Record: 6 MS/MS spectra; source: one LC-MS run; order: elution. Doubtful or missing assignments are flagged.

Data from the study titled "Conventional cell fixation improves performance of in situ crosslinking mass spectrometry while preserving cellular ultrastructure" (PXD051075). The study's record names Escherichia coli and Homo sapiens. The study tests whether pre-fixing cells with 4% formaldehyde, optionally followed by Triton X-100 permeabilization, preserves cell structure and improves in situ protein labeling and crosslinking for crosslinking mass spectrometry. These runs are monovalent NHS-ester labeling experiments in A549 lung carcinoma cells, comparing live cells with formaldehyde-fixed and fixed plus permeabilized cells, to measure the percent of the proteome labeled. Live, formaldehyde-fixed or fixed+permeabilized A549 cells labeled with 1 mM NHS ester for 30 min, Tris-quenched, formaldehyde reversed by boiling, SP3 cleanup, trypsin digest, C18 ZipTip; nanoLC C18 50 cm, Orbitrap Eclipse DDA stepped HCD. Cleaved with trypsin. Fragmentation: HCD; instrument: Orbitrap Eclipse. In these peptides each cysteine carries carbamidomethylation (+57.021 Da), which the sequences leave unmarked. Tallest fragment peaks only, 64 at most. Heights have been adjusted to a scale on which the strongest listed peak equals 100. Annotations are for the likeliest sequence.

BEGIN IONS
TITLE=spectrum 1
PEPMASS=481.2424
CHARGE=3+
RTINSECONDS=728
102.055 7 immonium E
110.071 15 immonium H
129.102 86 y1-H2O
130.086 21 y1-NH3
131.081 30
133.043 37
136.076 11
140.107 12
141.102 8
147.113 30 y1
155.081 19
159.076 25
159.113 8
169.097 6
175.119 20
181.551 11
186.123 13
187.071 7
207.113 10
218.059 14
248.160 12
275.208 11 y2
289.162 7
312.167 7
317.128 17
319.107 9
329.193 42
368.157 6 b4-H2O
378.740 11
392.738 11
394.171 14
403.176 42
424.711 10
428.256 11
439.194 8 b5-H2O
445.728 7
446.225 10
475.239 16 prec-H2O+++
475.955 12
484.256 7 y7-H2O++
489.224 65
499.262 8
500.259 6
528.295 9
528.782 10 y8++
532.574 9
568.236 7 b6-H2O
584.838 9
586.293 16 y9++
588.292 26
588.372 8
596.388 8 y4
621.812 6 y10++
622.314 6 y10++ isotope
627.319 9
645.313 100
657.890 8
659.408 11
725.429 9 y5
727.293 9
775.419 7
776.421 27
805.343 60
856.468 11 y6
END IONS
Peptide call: QAADAEMEK[+56.0262]HKK
P(correct): 85%
Competing matches: QAADAEMEKHK[+56.0262]K, 5%
Chemical formula: C60H100N18O21S; Precursor error: +1.6 ppm; Order taken from the database: Q1-A2, A5-E6, K9-H10

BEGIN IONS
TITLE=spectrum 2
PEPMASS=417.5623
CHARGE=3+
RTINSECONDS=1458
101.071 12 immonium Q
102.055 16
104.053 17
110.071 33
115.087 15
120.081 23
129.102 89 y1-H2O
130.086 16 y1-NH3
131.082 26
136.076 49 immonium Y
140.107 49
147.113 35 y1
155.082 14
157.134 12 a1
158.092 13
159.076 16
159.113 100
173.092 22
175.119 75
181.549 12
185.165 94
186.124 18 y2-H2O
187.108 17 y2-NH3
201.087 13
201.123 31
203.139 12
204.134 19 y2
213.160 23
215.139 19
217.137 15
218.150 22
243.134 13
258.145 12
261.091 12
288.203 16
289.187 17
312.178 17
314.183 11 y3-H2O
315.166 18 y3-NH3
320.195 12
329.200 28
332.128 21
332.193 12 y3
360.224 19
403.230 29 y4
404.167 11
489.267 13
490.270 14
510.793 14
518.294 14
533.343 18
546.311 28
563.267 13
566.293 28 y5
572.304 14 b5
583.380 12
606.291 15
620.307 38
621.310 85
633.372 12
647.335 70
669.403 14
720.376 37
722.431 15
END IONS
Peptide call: K[+56.0262]GKDSLYAQGK
P(correct): 75%
Competing matches: KGK[+56.0262]DSLYAQGK, 15%

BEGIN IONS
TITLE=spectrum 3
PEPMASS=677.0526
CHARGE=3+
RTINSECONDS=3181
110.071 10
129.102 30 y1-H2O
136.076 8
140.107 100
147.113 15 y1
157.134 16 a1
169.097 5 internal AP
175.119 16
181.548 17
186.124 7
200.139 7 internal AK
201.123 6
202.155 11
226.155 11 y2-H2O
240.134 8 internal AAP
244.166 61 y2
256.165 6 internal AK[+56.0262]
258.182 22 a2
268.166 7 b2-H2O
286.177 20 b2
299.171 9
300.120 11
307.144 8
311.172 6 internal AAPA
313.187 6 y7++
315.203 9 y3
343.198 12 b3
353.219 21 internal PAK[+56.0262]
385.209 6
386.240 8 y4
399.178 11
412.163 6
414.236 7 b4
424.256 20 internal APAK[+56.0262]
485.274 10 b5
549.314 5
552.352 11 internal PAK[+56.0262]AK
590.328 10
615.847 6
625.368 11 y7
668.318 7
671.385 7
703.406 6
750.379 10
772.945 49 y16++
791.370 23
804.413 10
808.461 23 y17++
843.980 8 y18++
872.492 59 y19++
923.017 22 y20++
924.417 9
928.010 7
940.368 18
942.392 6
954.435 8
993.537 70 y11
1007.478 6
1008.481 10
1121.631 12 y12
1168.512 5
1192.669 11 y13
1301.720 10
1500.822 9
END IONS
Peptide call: K[+56.0262]TGAAPAK[+56.0262]AKPAEAPAAAAPK
P(correct): 90%
Chemical formula: C91H153N25O27; Precursor error: -0.4 ppm; Order taken from the database: P6-K8, P11-A14, P15-A17

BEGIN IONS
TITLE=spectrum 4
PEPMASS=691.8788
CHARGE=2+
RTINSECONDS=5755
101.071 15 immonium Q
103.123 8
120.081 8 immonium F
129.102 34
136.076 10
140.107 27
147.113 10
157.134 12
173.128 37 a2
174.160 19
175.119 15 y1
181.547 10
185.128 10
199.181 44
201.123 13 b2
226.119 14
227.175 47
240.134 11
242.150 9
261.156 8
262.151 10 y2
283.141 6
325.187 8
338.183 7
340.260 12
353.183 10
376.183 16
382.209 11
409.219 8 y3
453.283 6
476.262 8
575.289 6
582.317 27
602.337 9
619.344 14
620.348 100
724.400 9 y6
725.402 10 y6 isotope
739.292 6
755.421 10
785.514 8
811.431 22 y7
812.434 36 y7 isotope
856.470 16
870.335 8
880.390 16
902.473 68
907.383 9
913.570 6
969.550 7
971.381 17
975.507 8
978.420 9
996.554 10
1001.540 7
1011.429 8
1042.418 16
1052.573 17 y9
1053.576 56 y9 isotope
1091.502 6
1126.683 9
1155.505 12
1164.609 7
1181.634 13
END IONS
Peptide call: SLQGK[+56.0262]STTLFSR at M+2
P(correct): 75%
Competing matches: anything else, 25%

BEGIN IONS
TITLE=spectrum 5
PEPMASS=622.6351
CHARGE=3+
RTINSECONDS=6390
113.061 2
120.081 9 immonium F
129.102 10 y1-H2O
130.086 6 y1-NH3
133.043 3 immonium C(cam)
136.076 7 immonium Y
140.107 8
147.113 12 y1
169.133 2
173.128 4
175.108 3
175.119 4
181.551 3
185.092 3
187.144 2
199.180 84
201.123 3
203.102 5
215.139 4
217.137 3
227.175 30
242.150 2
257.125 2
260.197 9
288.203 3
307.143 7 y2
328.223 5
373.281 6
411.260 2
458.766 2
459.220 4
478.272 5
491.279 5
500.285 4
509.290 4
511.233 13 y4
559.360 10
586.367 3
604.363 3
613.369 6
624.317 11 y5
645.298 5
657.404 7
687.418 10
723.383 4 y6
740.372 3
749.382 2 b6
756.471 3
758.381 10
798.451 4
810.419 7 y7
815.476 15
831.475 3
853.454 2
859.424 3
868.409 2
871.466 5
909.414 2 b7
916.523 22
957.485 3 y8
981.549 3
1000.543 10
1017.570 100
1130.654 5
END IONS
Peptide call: YKSEGK[+56.0262]CFSVLGFCK
P(correct): 65%
Competing matches: YK[+56.0262]SEGKCFSVLGFCK, 20%

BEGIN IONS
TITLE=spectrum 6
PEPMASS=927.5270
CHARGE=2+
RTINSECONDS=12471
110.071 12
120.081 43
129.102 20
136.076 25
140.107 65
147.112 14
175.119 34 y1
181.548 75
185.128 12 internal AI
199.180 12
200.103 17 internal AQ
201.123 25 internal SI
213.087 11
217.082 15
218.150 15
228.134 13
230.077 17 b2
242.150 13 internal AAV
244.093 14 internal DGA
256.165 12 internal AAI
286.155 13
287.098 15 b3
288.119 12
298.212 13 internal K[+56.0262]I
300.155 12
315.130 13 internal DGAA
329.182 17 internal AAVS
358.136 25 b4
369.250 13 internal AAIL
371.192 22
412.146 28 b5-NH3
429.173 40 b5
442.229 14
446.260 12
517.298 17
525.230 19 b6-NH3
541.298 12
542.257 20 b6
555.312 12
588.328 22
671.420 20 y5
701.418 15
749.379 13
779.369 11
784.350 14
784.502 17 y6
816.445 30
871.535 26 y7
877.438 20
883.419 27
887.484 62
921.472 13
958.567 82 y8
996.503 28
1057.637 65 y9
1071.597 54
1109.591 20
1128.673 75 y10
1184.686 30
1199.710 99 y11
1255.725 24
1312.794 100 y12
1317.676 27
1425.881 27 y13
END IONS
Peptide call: NDGAAILAAVSSIAQK[+56.0262]IR
P(correct): 85%
Competing matches: anything else, 15%
Chemical formula: C80H140N24O26; Precursor error: +1.3 ppm; Order taken from the database: N1-D2, A14-I17